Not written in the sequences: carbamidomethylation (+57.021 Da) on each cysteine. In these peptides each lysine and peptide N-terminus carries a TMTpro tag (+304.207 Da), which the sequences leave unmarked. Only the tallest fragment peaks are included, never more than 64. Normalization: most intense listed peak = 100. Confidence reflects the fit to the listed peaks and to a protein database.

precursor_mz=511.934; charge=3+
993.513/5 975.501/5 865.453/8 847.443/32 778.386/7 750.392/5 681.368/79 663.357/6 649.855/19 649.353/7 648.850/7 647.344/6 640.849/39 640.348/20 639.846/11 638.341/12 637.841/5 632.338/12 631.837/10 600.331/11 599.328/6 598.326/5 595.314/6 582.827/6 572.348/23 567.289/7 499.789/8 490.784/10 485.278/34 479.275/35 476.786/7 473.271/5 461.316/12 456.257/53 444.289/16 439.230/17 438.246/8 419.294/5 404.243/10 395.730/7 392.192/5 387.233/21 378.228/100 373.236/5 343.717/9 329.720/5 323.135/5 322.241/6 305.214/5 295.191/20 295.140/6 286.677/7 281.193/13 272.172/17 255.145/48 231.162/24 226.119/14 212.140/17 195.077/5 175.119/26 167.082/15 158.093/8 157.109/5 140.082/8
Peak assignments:
y1-H2O 157.11
y1-NH3 158.09
y1 175.12
internal-QP 226.12
b1 2+ 231.16
y2-NH3 255.15
y2 272.17
b2-NH3 2+ 286.68
b2 2+ 295.19
cleaved tag 305.21
b3 2+ 343.72
b4-H3PO4 2+ 378.23
y4-H2O 438.25
y4-NH3 439.23
y4 456.26
b1 461.32
precursor-H3PO4 3+ 479.28
b6-H3PO4 2+ 490.78
y5-NH3 567.29
b2-NH3 572.35
b8-H3PO4 2+ 582.83
y6-H2O 663.36
y6 681.37
y7-H3PO4 750.39
y8-H3PO4 847.44
y9-H3PO4 975.50
Putative peptide: RQPS(ph)PQPSPR
How sure: almost certain
Modifications: phosphorylation on S4
Monoisotopic mass: 1532.7785 Da
Share of listed intensity explained: 59%
Bond coverage: 7 of 9
Organism: Mus musculus
Neutral mass: 1532.780 Da

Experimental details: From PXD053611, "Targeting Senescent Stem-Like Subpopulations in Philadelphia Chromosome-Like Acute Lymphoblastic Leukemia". Species of origin: Mus musculus. The sample: run type: fraction series; material: leukemia cells from xenograft; health: CRLF2-rearranged Ph-like B-cell acute lymphoblastic leukemia; treatment: ruxolitinib in vivo; extract: TiO2 phosphopeptide enrichment; mixed channels: ruxolitinib 0, 3, 7, 28, 56 days in two xenograft models; fraction: 6. The proteins underwent trypsin digestion. Acquired on Q Exactive HF with HCD.